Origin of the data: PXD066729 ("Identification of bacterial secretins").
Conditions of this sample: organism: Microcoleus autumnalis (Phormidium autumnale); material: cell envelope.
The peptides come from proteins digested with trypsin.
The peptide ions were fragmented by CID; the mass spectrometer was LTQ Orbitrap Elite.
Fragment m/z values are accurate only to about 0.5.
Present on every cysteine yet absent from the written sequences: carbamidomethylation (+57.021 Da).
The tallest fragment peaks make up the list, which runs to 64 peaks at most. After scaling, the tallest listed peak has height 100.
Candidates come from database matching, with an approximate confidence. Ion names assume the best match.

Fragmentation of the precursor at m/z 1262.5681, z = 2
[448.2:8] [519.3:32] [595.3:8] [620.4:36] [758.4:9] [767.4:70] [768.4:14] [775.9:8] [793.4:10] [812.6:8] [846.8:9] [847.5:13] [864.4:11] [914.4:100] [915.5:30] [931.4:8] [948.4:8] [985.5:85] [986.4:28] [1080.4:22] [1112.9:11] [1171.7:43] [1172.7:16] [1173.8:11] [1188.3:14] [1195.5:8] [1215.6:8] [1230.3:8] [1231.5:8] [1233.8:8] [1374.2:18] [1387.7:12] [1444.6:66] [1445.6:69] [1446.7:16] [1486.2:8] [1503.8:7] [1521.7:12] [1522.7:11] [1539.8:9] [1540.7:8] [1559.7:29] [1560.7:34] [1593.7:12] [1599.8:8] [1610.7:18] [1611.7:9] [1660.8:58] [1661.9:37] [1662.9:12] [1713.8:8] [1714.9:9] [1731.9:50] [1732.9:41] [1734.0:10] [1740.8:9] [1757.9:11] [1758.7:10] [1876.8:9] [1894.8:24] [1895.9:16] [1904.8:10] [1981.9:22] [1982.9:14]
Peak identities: 448.2: y3 +LCR; 519.3: y4 +A; 620.4: y5 +T; 767.4: y6 +F; 914.4: y7 +F; 985.5: y8 +A; 1171.7: y9 +W; 1387.7: y11 +ES; 1444.6: y12 +G; 1559.7: y13 +D; 1660.8: y14 +T; 1731.9: y15 +A; 1894.8: y16 +Y; 1981.9: y17 +S; 793.4: b7; 864.4: b8 +A; 1080.4: b10 +TD; 1610.7: b15; 1757.9: b16 +F; 1904.8: b17 +F; 1713.8: y15-H2O; 847.5: b8-NH3; 948.4: b9-NH3; 1521.7: b14-H2O; 1593.7: b15-NH3; 1740.8: b16-NH3; 1876.8: a17 or y16-H2O; 768.4: y6 isotope; 915.5: y7 isotope; 986.4: y8 isotope; 1172.7: y9 isotope; 1445.6: y12 isotope; 1522.7: b14-H2O isotope; 1560.7: y13 isotope; 1611.7: b15 isotope; 1661.9: y14 isotope; 1714.9: y15-H2O isotope; 1732.9: y15 isotope; 1758.7: b16 isotope; 1895.9: y16 isotope; 1982.9: y17 isotope
Top hit: SNVNQSYATDGESWAFFTALCR
Estimated probability: 99%
Elemental formula: C110H158N30O37S
Calculated mass: 2523.1125 Da
Backbone bonds with an ion: 14 of 21